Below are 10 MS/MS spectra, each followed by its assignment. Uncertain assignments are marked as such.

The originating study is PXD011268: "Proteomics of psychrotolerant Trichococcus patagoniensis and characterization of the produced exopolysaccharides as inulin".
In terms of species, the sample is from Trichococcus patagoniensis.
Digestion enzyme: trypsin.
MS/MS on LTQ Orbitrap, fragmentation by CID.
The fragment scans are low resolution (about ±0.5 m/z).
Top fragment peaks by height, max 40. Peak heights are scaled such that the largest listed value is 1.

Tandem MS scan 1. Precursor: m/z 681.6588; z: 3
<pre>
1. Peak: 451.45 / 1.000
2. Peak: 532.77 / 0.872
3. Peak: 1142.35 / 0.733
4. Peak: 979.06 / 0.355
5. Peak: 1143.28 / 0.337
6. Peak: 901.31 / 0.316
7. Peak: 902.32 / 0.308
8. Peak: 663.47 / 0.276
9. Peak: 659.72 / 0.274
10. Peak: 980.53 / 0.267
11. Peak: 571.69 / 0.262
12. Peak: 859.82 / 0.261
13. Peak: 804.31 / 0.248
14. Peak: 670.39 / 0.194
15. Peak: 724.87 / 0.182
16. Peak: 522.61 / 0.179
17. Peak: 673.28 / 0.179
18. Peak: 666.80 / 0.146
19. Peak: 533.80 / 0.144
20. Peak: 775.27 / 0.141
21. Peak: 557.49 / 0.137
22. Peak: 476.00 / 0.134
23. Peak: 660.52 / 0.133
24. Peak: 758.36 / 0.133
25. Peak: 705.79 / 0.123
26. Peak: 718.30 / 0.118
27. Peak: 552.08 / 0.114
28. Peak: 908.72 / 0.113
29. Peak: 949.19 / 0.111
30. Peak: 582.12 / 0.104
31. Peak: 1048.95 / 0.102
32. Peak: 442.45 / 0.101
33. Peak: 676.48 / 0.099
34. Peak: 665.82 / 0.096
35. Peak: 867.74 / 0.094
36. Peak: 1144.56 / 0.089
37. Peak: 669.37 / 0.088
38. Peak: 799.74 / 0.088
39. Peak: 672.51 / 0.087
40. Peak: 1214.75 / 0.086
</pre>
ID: M[Oxidation]GMTEKADVYPQSLSGGQK
How sure: 45%
Other possibilities: MGM[Oxidation]TEKADVYPQSLSGGQK (prob. 45%)
Too few site-determining ions to place the modification firmly.
Explained peaks for the leading candidate: 451.45 is y_9++, 476.00 is y_5, 532.77 is y_10++, 571.69 is b_10++, 582.12 is y_11++, 775.27 is b_14-H2O++, 804.31 is y_8, 901.31 is y_9, 1142.35 is b_10, 1143.28 is b_10 isotope

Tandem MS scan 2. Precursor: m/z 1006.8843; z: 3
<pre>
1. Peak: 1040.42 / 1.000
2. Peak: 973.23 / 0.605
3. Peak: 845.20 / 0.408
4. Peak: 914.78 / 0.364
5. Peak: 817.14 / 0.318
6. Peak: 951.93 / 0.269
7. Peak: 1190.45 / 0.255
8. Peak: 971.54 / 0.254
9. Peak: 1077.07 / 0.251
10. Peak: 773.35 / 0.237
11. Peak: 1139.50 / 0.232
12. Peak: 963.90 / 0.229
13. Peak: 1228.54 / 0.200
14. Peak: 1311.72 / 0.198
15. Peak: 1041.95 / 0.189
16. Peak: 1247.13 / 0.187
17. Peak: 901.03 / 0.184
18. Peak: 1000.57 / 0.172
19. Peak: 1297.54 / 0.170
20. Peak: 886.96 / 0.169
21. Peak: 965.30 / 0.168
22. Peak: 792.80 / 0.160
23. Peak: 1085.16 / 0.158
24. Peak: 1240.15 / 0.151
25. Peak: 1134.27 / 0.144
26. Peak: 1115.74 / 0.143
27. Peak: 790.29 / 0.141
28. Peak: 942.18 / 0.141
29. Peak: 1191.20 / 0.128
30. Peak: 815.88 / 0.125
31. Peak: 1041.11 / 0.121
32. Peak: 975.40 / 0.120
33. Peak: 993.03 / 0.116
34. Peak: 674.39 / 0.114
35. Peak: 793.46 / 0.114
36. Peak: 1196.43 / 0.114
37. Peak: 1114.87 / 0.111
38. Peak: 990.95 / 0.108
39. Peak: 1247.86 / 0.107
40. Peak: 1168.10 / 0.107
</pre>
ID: VLAIEPEVILLDEPTSALDPISSAQIER
How sure: 90%
Mods: none
Theoretical neutral mass: 3017.6172 Da
Intensity explained: 30%
Explained peaks: 773.35 is y_7-NH3, 790.29 is y_7, 792.80 is y_15++, 817.14 is b_15++, 886.96 is b_17-H2O++, 914.78 is y_17++, 971.54 is y_18++, 1000.57 is y_9, 1134.27 is y_21++, 1228.54 is y_11, 1247.13 is y_23++, 1311.72 is y_24++

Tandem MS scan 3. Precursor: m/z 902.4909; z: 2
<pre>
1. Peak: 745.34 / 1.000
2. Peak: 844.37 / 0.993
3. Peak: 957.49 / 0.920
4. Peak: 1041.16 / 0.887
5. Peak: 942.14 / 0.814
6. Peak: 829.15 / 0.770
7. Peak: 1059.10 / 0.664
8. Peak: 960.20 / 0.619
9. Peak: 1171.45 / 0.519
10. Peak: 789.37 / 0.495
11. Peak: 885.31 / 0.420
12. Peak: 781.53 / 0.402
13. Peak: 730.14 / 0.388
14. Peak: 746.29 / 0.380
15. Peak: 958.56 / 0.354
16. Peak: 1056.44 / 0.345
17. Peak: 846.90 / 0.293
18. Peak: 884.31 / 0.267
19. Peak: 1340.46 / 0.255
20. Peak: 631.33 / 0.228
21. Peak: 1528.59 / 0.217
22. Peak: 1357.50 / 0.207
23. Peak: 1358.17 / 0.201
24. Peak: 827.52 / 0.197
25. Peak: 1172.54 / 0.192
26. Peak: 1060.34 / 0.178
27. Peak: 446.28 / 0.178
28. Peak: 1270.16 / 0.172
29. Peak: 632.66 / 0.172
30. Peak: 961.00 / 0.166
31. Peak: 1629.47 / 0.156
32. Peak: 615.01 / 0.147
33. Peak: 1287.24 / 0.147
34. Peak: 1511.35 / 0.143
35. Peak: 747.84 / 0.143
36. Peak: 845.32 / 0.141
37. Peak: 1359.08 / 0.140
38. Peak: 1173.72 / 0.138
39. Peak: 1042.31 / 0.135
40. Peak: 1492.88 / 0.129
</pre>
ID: ELFGSVDVLVNNAGITR
How sure: 99%
Mods: none
Theoretical neutral mass: 1802.9527 Da
Intensity explained: 53%
Explained peaks: 446.28 is y_4, 615.01 is b_6-H2O, 631.33 is y_6, 730.14 is b_7-H2O, 745.34 is y_7, 746.29 is y_7 isotope, 781.53 is y_15++, 844.37 is y_8, 845.32 is y_8 isotope, 957.49 is y_9, 958.56 is y_9 isotope, 960.20 is b_9, 1056.44 is y_10, 1171.45 is y_11, 1172.54 is y_11 isotope, 1340.46 is b_13-H2O or y_13-NH3, 1357.50 is y_13, 1528.59 is b_15, 1629.47 is b_16

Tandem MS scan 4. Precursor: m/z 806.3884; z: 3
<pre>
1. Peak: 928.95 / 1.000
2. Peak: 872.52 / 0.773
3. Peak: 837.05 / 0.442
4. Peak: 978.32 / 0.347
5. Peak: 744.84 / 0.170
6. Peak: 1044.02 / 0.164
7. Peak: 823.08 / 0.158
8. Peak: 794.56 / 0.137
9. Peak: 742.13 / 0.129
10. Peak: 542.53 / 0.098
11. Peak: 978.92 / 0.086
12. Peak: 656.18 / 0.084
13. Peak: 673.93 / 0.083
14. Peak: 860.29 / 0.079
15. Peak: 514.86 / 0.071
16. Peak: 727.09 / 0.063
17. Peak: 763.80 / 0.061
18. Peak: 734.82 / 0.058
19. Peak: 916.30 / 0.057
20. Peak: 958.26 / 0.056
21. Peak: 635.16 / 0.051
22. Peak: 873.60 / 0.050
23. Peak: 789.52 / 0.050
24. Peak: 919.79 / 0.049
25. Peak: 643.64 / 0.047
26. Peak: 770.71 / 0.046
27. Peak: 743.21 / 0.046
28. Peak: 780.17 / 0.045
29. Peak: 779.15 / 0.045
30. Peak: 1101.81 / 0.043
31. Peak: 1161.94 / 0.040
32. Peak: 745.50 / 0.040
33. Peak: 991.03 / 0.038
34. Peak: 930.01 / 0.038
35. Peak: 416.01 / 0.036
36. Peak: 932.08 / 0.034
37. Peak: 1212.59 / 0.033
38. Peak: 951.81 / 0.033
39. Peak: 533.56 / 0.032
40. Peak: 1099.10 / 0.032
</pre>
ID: GASDMVLADDNFATIVHAVEEGR
How sure: 90%
Mods: none
Theoretical neutral mass: 2416.1329 Da
Intensity explained: 60%
Explained peaks: 656.18 is b_7-H2O or y_12-H2O++, 745.50 is b_8, 837.05 is y_15++, 860.29 is b_9, 872.52 is y_16++, 928.95 is y_17++, 978.32 is y_18++, 1044.02 is y_19++, 1101.81 is y_20++

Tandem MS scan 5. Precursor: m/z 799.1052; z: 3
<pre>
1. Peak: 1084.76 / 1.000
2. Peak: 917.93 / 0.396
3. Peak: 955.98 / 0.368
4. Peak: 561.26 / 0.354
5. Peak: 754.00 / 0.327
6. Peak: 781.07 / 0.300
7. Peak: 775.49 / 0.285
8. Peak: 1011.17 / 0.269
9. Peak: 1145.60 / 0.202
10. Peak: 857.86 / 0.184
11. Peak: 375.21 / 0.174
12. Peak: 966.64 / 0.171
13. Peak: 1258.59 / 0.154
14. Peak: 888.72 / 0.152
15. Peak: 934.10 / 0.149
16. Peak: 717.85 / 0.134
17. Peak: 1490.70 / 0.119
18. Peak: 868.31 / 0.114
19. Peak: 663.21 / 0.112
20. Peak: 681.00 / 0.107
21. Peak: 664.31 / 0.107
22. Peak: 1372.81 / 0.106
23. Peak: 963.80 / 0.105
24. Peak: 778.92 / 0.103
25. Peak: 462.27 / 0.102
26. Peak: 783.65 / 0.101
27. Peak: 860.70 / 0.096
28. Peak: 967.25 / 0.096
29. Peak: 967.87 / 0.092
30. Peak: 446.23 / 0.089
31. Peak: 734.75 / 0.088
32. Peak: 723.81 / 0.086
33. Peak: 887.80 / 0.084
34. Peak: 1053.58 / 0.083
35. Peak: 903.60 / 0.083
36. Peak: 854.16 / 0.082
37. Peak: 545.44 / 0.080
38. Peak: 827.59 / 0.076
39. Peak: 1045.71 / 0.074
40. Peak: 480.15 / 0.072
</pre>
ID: NLPGVTVVNETGINVLDVVSNNK
How sure: 90%
Mods: none
Theoretical neutral mass: 2394.2755 Da
Intensity explained: 50%
Explained peaks: 375.21 is y_3, 462.27 is y_4, 561.26 is y_5, 754.00 is b_15++, 775.49 is y_7, 857.86 is y_16++, 868.31 is b_17++, 888.72 is y_8, 917.93 is b_18++, 1011.17 is b_20++, 1084.76 is y_21++, 1372.81 is y_13

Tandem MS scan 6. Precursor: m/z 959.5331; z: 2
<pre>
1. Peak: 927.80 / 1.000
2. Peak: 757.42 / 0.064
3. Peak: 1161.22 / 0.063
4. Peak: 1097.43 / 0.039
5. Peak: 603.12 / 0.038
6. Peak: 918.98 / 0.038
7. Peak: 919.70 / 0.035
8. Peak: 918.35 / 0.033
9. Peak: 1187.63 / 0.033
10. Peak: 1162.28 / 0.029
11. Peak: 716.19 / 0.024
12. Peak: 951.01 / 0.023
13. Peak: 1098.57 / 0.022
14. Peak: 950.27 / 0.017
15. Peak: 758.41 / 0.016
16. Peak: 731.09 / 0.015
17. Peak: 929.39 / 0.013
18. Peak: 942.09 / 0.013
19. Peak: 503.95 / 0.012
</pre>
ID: KAM[Oxidation]LRDLTTDLLINER
How sure: 60%
Other possibilities: other (prob. 40%)
Explained peaks: 757.42 is y_6, 758.41 is y_6 isotope, 1161.22 is b_10, 1162.28 is b_10 isotope, 1187.63 is y_10

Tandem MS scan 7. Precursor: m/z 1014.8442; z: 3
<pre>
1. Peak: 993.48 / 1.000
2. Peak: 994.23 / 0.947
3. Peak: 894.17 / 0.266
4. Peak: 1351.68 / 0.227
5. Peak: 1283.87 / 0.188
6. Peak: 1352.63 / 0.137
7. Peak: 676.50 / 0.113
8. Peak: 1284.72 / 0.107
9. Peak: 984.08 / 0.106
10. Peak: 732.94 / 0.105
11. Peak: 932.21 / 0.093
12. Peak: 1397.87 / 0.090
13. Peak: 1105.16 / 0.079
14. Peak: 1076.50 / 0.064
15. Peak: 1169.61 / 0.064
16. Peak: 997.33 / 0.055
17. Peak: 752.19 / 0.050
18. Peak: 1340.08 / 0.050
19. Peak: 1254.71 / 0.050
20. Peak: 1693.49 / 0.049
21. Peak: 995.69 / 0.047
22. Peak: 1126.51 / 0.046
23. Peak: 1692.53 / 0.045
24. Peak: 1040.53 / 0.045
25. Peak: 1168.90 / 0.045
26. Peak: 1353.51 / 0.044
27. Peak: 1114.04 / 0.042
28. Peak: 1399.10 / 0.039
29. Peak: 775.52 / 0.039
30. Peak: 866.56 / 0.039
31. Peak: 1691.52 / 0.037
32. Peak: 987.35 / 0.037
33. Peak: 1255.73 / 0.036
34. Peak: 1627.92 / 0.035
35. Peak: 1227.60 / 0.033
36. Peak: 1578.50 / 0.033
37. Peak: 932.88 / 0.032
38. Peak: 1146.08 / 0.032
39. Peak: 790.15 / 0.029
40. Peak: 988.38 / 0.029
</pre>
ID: TM[Oxidation]DIGGDKELPYLELPKEMNPFLGYR
How sure: 99%
Mods: oxidation on M2
Theoretical neutral mass: 3041.4878 Da
Intensity explained: 40%
Explained peaks: 676.50 is y_11++, 732.94 is y_12++, 790.15 is b_14++, 866.56 is y_7, 894.17 is y_23+++, 932.21 is y_24+++, 984.08 is y_16++, 997.33 is y_8, 1040.53 is y_17++, 1076.50 is b_10, 1105.16 is y_18++, 1126.51 is y_9, 1146.08 is b_20++, 1254.71 is y_10, 1255.73 is y_10 isotope, 1283.87 is y_22++, 1340.08 is y_23++, 1351.68 is y_11, 1352.63 is y_11 isotope, 1397.87 is y_24++

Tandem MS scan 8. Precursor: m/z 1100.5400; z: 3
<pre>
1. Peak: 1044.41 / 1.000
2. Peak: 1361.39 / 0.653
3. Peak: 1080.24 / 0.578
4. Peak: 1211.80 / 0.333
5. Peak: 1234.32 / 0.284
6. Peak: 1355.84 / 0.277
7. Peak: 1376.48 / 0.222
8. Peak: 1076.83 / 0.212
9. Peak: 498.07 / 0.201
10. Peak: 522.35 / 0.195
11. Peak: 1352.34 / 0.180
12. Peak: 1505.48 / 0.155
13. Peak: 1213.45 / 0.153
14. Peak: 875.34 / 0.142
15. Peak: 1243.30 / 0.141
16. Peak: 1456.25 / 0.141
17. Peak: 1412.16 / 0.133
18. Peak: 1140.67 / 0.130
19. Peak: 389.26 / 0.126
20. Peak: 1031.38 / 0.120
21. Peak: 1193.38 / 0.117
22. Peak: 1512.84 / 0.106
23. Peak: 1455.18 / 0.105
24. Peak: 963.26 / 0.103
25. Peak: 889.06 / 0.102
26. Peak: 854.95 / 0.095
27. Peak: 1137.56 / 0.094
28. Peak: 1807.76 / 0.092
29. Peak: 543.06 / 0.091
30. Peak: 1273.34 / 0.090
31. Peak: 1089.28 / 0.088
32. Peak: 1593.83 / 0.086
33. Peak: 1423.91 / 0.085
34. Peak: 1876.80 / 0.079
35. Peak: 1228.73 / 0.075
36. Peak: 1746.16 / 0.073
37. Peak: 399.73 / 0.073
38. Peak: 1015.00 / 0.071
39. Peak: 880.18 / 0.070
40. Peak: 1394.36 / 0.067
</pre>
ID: GYSTAVGDEGGFAPNLGSNEEGFEVIIEAIEK
How sure: 90%
Mods: none
Theoretical neutral mass: 3298.5517 Da
Intensity explained: 58%
Explained peaks: 389.26 is y_3, 522.35 is y_9++, 880.18 is b_9, 1044.41 is y_19++, 1080.24 is y_20++, 1193.38 is b_24++, 1234.32 is b_25-H2O++ or b_25-NH3++, 1243.30 is b_25++, 1355.84 is b_27++, 1361.39 is y_26++, 1376.48 is y_12, 1456.25 is b_29++, 1505.48 is y_13, 1512.84 is b_30++, 1876.80 is y_17

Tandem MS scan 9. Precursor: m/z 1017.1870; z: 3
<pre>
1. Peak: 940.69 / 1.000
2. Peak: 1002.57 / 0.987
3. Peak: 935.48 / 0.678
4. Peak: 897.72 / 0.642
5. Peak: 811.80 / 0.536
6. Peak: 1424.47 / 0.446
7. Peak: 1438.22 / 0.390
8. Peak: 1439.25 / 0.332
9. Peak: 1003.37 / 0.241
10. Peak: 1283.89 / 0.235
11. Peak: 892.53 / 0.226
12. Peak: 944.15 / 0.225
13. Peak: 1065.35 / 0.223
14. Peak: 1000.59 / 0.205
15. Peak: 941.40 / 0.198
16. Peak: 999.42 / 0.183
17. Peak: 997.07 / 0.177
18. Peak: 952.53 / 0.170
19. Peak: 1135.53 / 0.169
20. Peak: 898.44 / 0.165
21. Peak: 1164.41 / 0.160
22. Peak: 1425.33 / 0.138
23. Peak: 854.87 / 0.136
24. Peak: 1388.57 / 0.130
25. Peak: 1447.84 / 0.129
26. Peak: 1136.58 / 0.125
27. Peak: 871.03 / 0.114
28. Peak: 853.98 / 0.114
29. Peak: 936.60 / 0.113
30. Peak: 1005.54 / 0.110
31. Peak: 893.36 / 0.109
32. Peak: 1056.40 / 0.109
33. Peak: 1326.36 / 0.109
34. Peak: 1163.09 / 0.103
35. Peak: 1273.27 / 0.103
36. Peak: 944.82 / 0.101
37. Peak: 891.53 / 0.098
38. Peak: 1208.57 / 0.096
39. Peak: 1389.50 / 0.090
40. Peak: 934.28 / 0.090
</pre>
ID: TEEEEFREIYNMNVISIPTNRPIVR
How sure: 90%
Mods: none
Theoretical neutral mass: 3048.5339 Da
Intensity explained: 40%
Explained peaks: 811.80 is y_20+++, 897.72 is y_22+++, 940.69 is y_23+++ or b_15-H2O++, 944.15 is y_16++, 952.53 is y_8, 1000.59 is y_17++, 1065.35 is y_18++, 1135.53 is a_9 or y_10-NH3, 1283.89 is b_21++, 1388.57 is b_23++, 1438.22 is b_24++

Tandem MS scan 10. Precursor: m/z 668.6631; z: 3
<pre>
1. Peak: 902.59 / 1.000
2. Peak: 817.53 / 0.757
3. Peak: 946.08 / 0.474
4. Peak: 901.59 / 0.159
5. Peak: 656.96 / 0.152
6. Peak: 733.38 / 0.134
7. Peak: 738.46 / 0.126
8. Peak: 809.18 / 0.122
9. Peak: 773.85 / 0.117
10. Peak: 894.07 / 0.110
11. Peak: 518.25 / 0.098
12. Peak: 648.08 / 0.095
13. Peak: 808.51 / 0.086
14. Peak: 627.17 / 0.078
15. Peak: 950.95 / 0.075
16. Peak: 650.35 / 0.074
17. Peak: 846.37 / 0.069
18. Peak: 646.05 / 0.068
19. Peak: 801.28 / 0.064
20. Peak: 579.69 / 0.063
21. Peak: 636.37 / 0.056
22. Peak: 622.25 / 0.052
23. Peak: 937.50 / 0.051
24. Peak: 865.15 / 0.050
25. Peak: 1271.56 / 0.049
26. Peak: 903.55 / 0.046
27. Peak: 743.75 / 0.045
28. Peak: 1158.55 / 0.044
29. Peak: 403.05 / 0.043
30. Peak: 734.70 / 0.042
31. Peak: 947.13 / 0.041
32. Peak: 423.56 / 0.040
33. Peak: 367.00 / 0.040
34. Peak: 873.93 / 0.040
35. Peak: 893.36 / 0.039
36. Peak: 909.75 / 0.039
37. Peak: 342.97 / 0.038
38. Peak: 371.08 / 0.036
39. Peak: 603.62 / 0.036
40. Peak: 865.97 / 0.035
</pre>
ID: ISGISALDHYTLSQDNNR
How sure: 99%
Mods: none
Theoretical neutral mass: 2002.9708 Da
Intensity explained: 71%
Explained peaks: 371.08 is b_4, 403.05 is y_3, 518.25 is y_4, 579.69 is b_11++, 636.37 is b_12++, 646.05 is y_5, 733.38 is y_6, 738.46 is y_12++, 743.75 is b_14++, 773.85 is y_13++, 801.28 is b_15++, 808.51 is y_14-H2O++, 817.53 is y_14++, 846.37 is y_7, 873.93 is y_15++, 893.36 is y_16-H2O++, 902.59 is y_16++, 946.08 is y_17++, 1158.55 is b_11, 1271.56 is b_12